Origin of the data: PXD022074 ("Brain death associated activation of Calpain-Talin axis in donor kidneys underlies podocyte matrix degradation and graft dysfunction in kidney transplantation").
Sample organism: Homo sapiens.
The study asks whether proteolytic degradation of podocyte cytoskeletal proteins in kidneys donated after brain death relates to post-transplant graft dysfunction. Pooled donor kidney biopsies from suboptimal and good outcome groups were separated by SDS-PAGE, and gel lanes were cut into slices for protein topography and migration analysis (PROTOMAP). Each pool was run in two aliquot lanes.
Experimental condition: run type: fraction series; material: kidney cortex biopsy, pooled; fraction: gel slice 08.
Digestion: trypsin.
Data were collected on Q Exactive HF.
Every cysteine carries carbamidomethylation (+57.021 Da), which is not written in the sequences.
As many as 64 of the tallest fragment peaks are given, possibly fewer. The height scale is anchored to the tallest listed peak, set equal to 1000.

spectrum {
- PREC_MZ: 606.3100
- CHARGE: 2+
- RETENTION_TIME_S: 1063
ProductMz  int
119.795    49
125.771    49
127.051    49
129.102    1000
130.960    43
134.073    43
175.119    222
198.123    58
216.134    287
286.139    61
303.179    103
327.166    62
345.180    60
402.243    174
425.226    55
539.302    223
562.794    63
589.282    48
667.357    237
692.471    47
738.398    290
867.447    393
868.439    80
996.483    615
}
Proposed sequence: SKEEAQHVQR [99%]
Modifications: none
Mass error: -0.0 ppm
Intensity explained: 66%
Protein's organism: Homo sapiens
Neutral mass: 1210.605 Da
Residues whose order the peaks leave open: none
Annotated peaks:
m/z 175.119: y1
m/z 198.123: b2-H2O
m/z 216.134: b2
m/z 303.179: y2
m/z 327.166: b3-H2O
m/z 345.180: b3
m/z 402.243: y3
m/z 425.226: y7-H2O^2
m/z 539.302: y4
m/z 562.794: y9^2
m/z 667.357: y5
m/z 738.398: y6
m/z 867.447: y7
m/z 996.483: y8